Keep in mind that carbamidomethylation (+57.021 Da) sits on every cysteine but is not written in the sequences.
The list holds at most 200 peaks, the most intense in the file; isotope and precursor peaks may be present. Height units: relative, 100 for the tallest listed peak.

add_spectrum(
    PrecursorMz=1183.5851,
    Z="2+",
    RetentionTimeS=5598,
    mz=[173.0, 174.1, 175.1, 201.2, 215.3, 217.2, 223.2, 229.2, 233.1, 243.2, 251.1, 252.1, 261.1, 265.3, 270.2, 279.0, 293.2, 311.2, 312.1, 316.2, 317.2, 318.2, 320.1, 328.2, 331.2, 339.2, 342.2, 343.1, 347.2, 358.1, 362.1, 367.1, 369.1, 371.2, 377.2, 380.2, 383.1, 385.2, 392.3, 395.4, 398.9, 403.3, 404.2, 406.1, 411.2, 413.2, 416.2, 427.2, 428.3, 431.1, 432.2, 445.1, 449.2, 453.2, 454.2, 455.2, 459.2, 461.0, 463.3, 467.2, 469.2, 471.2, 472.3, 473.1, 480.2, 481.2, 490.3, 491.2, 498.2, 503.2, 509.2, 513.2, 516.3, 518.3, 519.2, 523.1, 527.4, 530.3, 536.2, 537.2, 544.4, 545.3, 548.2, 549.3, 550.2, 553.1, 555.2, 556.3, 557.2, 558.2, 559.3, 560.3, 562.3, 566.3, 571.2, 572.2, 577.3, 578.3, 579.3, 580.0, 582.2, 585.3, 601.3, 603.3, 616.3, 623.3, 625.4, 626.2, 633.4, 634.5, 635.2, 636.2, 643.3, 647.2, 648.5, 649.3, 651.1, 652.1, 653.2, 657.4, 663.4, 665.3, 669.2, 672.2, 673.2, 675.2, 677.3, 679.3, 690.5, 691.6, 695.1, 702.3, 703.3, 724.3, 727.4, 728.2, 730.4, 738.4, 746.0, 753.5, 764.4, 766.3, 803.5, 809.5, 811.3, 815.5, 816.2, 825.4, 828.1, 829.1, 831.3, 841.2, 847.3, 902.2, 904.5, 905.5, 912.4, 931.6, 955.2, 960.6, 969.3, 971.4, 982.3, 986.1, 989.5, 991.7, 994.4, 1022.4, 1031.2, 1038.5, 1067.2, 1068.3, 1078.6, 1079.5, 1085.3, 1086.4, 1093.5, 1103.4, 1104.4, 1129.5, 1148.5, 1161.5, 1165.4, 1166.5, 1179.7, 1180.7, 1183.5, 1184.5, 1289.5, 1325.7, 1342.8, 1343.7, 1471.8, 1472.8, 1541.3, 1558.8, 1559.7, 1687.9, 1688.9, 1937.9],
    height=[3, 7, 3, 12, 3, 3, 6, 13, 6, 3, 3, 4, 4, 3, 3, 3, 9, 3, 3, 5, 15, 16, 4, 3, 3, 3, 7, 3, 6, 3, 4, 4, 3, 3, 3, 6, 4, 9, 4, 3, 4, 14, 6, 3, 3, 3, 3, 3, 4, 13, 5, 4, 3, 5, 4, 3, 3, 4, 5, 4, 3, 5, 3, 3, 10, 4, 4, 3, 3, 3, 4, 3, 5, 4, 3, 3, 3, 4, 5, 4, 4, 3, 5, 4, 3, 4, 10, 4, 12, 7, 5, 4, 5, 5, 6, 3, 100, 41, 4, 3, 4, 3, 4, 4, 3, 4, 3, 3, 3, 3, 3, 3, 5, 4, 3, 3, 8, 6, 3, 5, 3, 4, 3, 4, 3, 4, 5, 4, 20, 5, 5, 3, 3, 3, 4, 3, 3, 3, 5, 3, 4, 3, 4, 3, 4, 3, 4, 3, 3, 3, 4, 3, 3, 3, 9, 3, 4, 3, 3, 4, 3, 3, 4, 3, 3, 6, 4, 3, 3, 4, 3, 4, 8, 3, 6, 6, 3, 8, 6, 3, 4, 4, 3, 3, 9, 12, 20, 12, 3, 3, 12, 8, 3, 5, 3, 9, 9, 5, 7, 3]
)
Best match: LDISSYESEYTSSTLLPYGIK (prob. 0.99)
Mods: none
Calculated monoisotopic mass: 2365.1577 Da
Error: -0.9 ppm
Share of listed intensity explained: 31%
Stretches of unproven order: L1-D2, G19-K21
Assignments: 201.2 -> a2, 229.2 -> b2, 317.2 -> y3, 342.2 -> b3, 411.2 -> b4-H2O, 480.2 -> y4, 481.2 -> y4 13C, 498.2 -> b5-H2O, 516.3 -> b5, 577.3 -> y5, 578.3 -> y5 13C, 679.3 -> b6, 690.5 -> y6, 691.6 -> y6 13C, 803.5 -> y7, 904.5 -> y8, 905.5 -> y8 13C, 991.7 -> y9, 1078.6 -> y10, 1079.5 -> y10 13C, 1179.7 -> y11, 1342.8 -> y12, 1343.7 -> y12 13C, 1471.8 -> y13, 1558.8 -> y14, 1559.7 -> y14 13C, 1687.9 -> y15, 1937.9 -> y17

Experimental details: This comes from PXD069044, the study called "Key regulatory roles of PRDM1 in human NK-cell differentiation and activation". Sampled organism(s): Homo sapiens. The sample: material: primary NK cells; treatment: feeder cell co-culture; time: 7 days. The proteins had been digested by trypsin. The fragmentation method was HCD, and the measurements were made on Orbitrap Fusion Lumos. The fragment scans are low resolution (about ±0.5 m/z).